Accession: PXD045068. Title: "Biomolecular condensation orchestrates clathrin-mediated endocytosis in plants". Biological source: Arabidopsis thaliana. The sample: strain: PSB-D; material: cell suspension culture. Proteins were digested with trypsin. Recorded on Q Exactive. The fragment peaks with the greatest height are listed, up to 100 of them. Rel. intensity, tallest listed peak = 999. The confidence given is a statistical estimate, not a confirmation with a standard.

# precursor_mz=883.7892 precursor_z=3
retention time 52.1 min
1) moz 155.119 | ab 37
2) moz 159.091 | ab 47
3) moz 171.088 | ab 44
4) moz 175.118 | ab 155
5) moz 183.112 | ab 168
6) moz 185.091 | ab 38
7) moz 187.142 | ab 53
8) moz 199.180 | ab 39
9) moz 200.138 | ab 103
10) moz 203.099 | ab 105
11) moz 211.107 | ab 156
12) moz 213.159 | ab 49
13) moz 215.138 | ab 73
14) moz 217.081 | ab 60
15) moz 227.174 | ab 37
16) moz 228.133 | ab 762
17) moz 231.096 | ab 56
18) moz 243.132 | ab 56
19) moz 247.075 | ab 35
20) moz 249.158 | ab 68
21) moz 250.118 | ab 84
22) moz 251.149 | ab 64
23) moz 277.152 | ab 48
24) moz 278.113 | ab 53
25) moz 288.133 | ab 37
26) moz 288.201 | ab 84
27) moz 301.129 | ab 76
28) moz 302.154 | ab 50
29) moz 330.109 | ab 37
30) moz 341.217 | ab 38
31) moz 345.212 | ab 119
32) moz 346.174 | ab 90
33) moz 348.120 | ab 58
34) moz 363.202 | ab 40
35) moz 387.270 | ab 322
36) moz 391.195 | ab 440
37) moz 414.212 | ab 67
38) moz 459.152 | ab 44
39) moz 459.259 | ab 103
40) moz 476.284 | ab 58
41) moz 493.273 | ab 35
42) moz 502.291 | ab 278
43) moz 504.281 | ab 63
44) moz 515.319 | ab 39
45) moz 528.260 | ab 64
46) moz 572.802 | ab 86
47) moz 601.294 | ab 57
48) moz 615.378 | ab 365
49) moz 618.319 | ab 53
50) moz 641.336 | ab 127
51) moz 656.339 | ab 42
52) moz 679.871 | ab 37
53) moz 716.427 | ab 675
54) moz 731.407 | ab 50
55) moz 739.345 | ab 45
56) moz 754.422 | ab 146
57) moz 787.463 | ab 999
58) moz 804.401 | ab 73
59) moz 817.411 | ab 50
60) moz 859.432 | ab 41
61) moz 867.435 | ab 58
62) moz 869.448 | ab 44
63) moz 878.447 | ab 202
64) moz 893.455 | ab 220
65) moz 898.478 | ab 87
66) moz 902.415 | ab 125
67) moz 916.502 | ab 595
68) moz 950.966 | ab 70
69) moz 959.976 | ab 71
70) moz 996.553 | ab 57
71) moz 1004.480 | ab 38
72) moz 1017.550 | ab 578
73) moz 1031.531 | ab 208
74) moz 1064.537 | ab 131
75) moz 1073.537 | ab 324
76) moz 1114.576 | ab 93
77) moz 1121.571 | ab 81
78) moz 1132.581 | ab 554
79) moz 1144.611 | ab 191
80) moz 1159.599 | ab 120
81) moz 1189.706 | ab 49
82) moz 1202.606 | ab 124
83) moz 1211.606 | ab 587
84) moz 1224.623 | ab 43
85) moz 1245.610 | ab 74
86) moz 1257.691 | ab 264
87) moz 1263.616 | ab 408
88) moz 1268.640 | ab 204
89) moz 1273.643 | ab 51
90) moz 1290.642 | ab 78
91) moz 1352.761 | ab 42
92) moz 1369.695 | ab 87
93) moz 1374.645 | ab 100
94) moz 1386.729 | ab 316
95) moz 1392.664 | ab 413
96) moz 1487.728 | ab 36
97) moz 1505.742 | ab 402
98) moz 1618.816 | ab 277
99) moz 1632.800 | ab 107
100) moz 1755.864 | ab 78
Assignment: LNYLNLYHLLEMDTEATLDVLR, 0.99
Modifications: none
Precursor mass error: -2.3 ppm
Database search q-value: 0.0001
Neutral mass: 2648.346 Da
Residues the ladder does not order: none
Fragment matches: 175.12 is y1; 288.20 is y2; 387.27 is y3; 502.29 is y4; 615.38 is y5; 716.43 is y6; 787.46 is y7; 916.50 is y8; 1017.55 is y9; 1132.58 is y10; 1263.62 is y11; 1392.66 is y12; 1505.74 is y13; 1618.82 is y14; 1755.86 is y15; 878.45 is y15(2+); 959.98 is y16(2+); 1073.54 is y18(2+); 1211.61 is y20(2+); 1268.64 is y21(2+); 228.13 is b2; 391.20 is b3; 504.28 is b4; 618.32 is b5; 731.41 is b6; 1031.53 is b8; 1144.61 is b9; 572.80 is b9(2+); 1257.69 is b10; 1386.73 is b11; 1632.80 is b13; 867.44 is b14(2+); 1114.58 is y10-H2O; 1245.61 is y11-H2O; 1374.65 is y12-H2O; 1487.73 is y13-H2O; 869.45 is y15-H2O(2+); 950.97 is y16-H2O(2+); 1064.54 is y18-H2O(2+); 1121.57 is y19-NH3(2+); 1202.61 is y20-H2O(2+); 211.11 is b2-NH3; 601.29 is b5-NH3; 1369.70 is b11-NH3; 200.14 is a2; 363.20 is a3; 476.28 is a4; 187.14 is int(TL-CO); 199.18 is int(LL-CO); 213.16 is int(VL); 215.14 is int(TL); 217.08 is int(DT); 227.17 is int(LL); 231.10 is int(TE); 243.13 is int(LE); 247.08 is int(MD); 249.16 is int(YL-CO); 250.12 is int(NY-CO); 251.15 is int(HL); 277.15 is int(YL); 278.11 is int(NY); 301.13 is int(YH); 330.11 is int(MDT-H2O); 341.22 is int(LNL); 348.12 is int(MDT); 414.21 is int(LYH); 493.27 is int(HLLE)